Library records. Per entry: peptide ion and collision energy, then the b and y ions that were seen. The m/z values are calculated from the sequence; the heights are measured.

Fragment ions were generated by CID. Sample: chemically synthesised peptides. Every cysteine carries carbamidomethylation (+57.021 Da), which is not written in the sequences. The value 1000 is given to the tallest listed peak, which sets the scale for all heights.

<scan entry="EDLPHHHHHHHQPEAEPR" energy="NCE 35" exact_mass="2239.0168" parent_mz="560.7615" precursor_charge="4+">
<mz_array>175.119 201.111 236.629 245.077 272.172 289.468 296.640 321.826 335.155 358.161 367.513 380.841 401.214 413.199 413.706 426.527 433.699 455.214 472.214 472.251 502.228 504.572 550.765 570.758 590.265 592.273 595.944 601.294 619.295 628.295 639.287 665.990 687.824 689.309 698.347 704.332 707.817 729.331 756.354 771.846 820.372 824.883 826.405 866.390 884.894 920.412 963.464 1003.449 1033.460 1100.523 1140.508 1237.582 1277.567 1374.641</mz_array>
<intensity_array>37 7 2 33 810 1 1 1 1 18 1 3 23 50 50 3 68 2 627 627 11 97 183 21 47 9 50 87 80 1 70 111 33 36 1000 28 193 12 12 468 3 13 18 12 3 10 7 4 1 2 2 1 1 1</intensity_array>
<annotation>"y1" "y3 2+" "y4 2+" "b2" "y2" "b7 3+" "b5 2+" "y8 3+" "b8 3+" "b3" "y9 3+" "b9 3+" "y3" "y10 3+" "y7 2+" "b10 3+" "b7 2+" "b4" "b11 3+" "y4" "b8 2+" "y12 3+" "y9 2+" "b9 2+" "b14 3+" "b5" "y14 3+" "y5" "y10 2+" "y15 3+" "b10 2+" "y16 3+" "y11 2+" "b17 3+" "y6" "y17 3+" "b11 2+" "b6" "y12 2+" "b12 2+" "b13 2+" "y13 2+" "y7" "b7" "b14 2+" "b15 2+" "y8" "b8" "b17 2+" "y9" "b9" "y10" "b10" "y11"</annotation>
</scan>

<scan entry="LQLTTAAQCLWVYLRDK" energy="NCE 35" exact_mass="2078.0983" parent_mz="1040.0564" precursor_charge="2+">
<mz_array>355.234 418.241 456.282 531.325 557.329 628.366 694.388 699.404 726.377 761.895 793.457 812.419 827.462 862.943 909.490 919.485 967.004 979.536 983.514 987.493 1092.620 1100.577 1252.651 1286.656 1380.709 1385.725 1451.746 1522.783 1548.788 1623.831 1661.872 1724.879 1817.973 1837.963 1933.000</mz_array>
<intensity_array>47 142 36 216 16 50 1000 51 34 37 660 146 57 343 34 703 63 677 97 55 268 63 637 82 580 128 747 429 37 253 16 199 45 136 43</intensity_array>
<annotation>"b3" "y3" "b4" "y4" "b5" "b6" "y5" "b7" "y11 2+" "y12 2+" "y6" "y13 2+" "b8" "y14 2+" "b15 2+" "y15 2+" "b16 2+" "y7" "y16 2+" "b9" "y8" "b10" "y9" "b11" "y10" "b12" "y11" "y12" "b13" "y13" "b14" "y14" "b15" "y15" "b16"</annotation>
</scan>

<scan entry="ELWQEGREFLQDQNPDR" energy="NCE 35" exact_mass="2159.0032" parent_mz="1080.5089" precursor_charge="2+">
<mz_array>387.199 429.213 493.239 501.242 557.272 566.773 588.278 629.300 631.294 686.314 708.849 709.345 737.855 743.336 744.327 802.377 830.392 866.406 872.386 887.413 899.437 935.940 959.446 985.470 993.453 1028.480 1132.538 1175.548 1261.581 1288.632 1416.691 1417.682 1474.703 1531.718 1603.746 1659.776 1773.819 1870.872 1917.884 1985.899</mz_array>
<intensity_array>37 2 1 31 4 4 2 696 9 5 7 14 283 3 63 14 2 23 55 1 50 3 65 58 14 68 102 36 78 36 77 41 10 1000 1 33 80 8 1 294</intensity_array>
<annotation>"y3" "b3" "y8 2+" "y4" "b4" "y9 2+" "b9 2+" "y5" "y10 2+" "b5" "b11 2+" "y11 2+" "y12 2+" "b6" "y6" "y13 2+" "b13 2+" "y14 2+" "y7" "b14 2+" "b7" "b15 2+" "y15 2+" "y8" "b16 2+" "b8" "y9" "b9" "y10" "b10" "b11" "y11" "y12" "b12" "y13" "b13" "b14" "b15" "y15" "b16"</annotation>
</scan>

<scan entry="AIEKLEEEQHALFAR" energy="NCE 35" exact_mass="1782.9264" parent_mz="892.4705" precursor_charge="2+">
<mz_array>314.171 393.224 407.221 421.735 442.266 486.257 506.309 535.772 555.350 577.346 604.301 615.299 639.820 671.841 684.393 696.362 714.405 735.889 800.410 805.415 813.435 842.463 856.952 942.478 971.506 1070.536 1100.548 1207.595 1229.591 1278.632 1342.675 1391.717 1470.770 1538.785 1599.812 1609.822</mz_array>
<intensity_array>41 251 4 16 82 39 335 29 307 436 19 47 37 105 206 40 533 689 248 73 228 495 121 149 617 175 702 287 1000 259 552 292 66 134 19 95</intensity_array>
<annotation>"b3" "y3" "b7 2+" "y7 2+" "b4" "y8 2+" "y4" "b9 2+" "b5" "y5" "b10 2+" "y10 2+" "b11 2+" "y11 2+" "b6" "b12 2+" "y6" "y12 2+" "y13 2+" "b14 2+" "b7" "y7" "y14 2+" "b8" "y8" "b9" "y9" "b10" "y10" "b11" "y11" "b12" "y12" "b13" "y13" "b14"</annotation>
</scan>

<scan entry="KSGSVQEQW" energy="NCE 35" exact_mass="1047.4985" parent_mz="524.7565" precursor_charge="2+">
<mz_array>205.097 216.134 273.156 294.161 333.156 358.682 360.188 422.712 459.256 462.198 587.315 590.257 689.325 716.357 776.357 833.379 844.416 920.411</mz_array>
<intensity_array>377 18 8 3 102 19 32 95 243 110 295 145 35 253 14 29 1000 4</intensity_array>
<annotation>"y1" "b2" "b3" "b6 2+" "y2" "b7 2+" "b4" "b8 2+" "b5" "y3" "b6" "y4" "y5" "b7" "y6" "y7" "b8" "y8"</annotation>
</scan>

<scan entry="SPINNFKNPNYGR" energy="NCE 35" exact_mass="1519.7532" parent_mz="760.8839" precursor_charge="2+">
<mz_array>232.140 298.176 395.204 401.216 412.219 424.722 458.238 498.257 506.764 509.247 526.262 555.278 606.299 612.299 645.317 668.841 673.330 717.368 720.342 801.425 848.437 915.468 995.506 1012.521 1109.549 1126.564 1223.592 1289.627 1336.676 1346.649</mz_array>
<intensity_array>31 35 81 4 49 7 3 17 3 91 76 27 1000 458 50 279 172 225 911 189 436 216 266 8 238 29 272 46 56 36</intensity_array>
<annotation>"y2" "b3" "y3" "b7 2+" "b4" "y7 2+" "b8 2+" "y8 2+" "b9 2+" "y4" "b5" "y9 2+" "y5" "y10 2+" "b11 2+" "y11 2+" "b6" "y12 2+" "y6" "b7" "y7" "b8" "y8" "b9" "y9" "b10" "y10" "b11" "y11" "b12"</annotation>
</scan>

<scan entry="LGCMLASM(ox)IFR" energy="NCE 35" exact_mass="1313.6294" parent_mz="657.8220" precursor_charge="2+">
<mz_array>322.187 331.143 335.173 370.692 427.234 435.271 462.184 572.769 575.268 582.307 601.280 646.305 669.339 733.337 740.376 853.460 880.373 984.501 993.457 1140.525 1144.531 1201.553</mz_array>
<intensity_array>219 165 1 6 10 161 136 286 307 147 89 274 600 36 1000 464 95 240 186 186 12 23</intensity_array>
<annotation>"y2" "b3" "y5 2+" "y6 2+" "y7 2+" "y3" "b4" "y9 2+" "b5" "y4" "y10 2+" "b6" "y5" "b7" "y6" "y7" "b8" "y8" "b9" "b10" "y9" "y10"</annotation>
</scan>

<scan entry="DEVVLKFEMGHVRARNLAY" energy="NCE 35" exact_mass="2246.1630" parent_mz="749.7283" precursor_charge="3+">
<mz_array>245.077 253.118 344.145 354.195 366.202 416.234 432.246 443.214 480.245 481.780 546.276 550.310 556.298 578.820 636.346 643.316 644.341 692.850 707.383 708.862 770.901 782.396 831.461 846.444 863.485 884.470 902.986 941.491 952.520 960.504 962.553 998.033 1002.054 1033.552 1066.575 1091.544 1099.612 1148.566 1156.633 1285.625 1287.674 1384.693</mz_array>
<intensity_array>128 7 175 5 12 8 6 90 11 18 43 30 39 29 84 29 234 65 37 230 10 961 33 878 17 15 1000 17 571 37 10 10 165 46 4 8 7 7 3 4 2 1</intensity_array>
<annotation>"b2" "y2" "b3" "y6 2+" "y3" "b7 2+" "y7 2+" "b4" "y4" "y8 2+" "b9 2+" "y9 2+" "b5" "y10 2+" "y5" "b11 2+" "y11 2+" "b12 2+" "y6" "y12 2+" "b13 2+" "y13 2+" "b7" "y14 2+" "y7" "b15 2+" "y15 2+" "b16 2+" "y16 2+" "b8" "y8" "b17 2+" "y17 2+" "b18 2+" "y18 2+" "b9" "y9" "b10" "y10" "b11" "y11" "b12"</annotation>
</scan>